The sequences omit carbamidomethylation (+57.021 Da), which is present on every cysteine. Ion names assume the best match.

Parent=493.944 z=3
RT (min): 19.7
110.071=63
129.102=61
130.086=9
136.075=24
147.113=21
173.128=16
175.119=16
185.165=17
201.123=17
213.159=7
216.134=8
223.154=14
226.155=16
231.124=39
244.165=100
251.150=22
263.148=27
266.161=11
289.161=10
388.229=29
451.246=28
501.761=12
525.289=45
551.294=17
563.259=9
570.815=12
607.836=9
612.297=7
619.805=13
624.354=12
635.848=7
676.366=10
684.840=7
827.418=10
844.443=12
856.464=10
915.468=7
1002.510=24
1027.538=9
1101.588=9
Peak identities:
ion	m/z
y1	175.119
y2	289.161
y3	388.229
y4	525.289
y4 2+	263.148
y5	624.354
y7	844.443
y8	915.468
y9	1002.510
y9 2+	501.761
y10	1101.588
y10 2+	551.294
y11 2+	607.836
y12 2+	676.366
y12 3+	451.246
b2	266.161
b8	856.464
y7-NH3	827.418
internal LV-CO	185.165
internal LV	213.159
internal HL-CO	223.154
internal HL	251.150
immonium H	110.071
immonium Y	136.075
Candidate peptides:
1. KHLVSAGYVHVNR (very high, 99%)
Chemical formula: C66H106N22O17; Monoisotopic mass: 1478.8106 Da; Protein match: Bifunctional polynucleotide phosphatase/kinase (PNKP, Q96T60); Order not shown by the fragments: G7-Y8

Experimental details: Organism of origin: Homo sapiens. Sample details: method: label-free. The proteins underwent trypsin digestion. Which fragmentation method? HCD.